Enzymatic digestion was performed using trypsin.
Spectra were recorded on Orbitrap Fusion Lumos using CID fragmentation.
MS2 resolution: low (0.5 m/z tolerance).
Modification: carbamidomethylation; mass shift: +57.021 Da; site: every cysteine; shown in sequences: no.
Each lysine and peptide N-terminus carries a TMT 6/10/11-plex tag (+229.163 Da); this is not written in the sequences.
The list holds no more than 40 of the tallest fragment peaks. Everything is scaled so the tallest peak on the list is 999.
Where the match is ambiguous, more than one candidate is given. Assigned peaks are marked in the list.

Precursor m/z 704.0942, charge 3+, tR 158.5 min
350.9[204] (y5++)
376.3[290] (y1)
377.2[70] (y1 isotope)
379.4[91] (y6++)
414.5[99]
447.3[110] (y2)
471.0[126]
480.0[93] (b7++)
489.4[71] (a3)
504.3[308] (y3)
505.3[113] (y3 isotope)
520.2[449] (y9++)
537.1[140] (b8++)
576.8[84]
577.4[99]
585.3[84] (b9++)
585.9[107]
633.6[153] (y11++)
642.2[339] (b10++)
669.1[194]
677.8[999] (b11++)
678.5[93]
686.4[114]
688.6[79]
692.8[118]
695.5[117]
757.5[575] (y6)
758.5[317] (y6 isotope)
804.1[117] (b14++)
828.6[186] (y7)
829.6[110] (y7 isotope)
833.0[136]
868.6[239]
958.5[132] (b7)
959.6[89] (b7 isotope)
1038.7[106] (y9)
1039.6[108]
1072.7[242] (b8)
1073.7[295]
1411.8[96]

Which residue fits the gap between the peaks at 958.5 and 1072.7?
gap=114.2; residue=asparagine (N); residue mass=114.0

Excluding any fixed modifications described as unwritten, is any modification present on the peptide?
Negative.

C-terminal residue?
Lysine, i.e. K.

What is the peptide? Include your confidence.
1. TVSVQTLNPLAGPVGAK, 0.99